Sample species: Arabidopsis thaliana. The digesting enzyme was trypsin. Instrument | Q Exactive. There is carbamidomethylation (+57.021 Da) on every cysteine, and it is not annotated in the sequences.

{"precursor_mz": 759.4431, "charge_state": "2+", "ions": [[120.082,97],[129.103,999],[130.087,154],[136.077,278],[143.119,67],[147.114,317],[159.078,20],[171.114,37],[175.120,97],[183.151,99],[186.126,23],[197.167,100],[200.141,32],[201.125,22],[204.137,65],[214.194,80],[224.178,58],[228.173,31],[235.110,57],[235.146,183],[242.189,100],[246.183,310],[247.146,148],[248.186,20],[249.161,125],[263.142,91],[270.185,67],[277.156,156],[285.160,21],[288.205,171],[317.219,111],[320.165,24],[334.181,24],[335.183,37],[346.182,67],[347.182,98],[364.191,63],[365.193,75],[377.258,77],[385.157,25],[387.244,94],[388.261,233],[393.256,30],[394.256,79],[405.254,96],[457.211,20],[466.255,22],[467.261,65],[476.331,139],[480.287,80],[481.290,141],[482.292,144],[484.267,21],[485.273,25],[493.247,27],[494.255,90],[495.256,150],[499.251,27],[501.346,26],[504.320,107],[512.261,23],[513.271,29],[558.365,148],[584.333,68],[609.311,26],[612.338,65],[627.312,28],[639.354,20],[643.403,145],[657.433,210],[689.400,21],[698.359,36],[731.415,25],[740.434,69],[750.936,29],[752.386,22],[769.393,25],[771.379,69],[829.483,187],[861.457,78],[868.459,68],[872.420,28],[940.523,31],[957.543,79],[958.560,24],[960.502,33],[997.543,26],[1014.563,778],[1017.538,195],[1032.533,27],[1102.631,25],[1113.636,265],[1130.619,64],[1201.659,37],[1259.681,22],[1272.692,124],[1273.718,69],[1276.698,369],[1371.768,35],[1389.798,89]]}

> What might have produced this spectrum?
* KIYVGQGDVGIAAVK: 99%

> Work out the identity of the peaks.
y1-H2O	129.103
y1-NH3	130.087
imm. Y	136.077
internal GI-CO	143.119
y1	147.114
internal GI	171.114
a2	214.194
b2-H2O	224.178
y2-H2O	228.173
internal YV-CO	235.146
b2	242.189
y2	246.183
internal IY-CO	249.161
internal YV	263.142
internal VGI	270.185
internal IY	277.156
internal VGQ	285.160
y3	317.219
internal YVG	320.165
b7-NH3++	365.193
a3	377.258
b3-H2O	387.244
y4	388.261
b3	405.254
y5	501.346
b4	504.320
y6	558.365
y7	657.433
b6	689.400
p-NH3++	750.936
y9	829.483
b8	861.457
y10-NH3	940.523
y10	957.543
b9	960.502
y11-NH3	997.543
y11	1014.563
b10	1017.538
a11	1102.631
y12	1113.636
b11	1130.619
b12	1201.659
y13-NH3	1259.681
b13	1272.692
y13	1276.698
b14	1371.768
y14	1389.798

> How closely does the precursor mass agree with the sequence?
The mass error is +6.8 ppm, as the calculated m/z is 759.4379.

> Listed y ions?
y1, y2, y3, y4, y5, y6, y7, y9, y10, y11, y12, y13 and y14.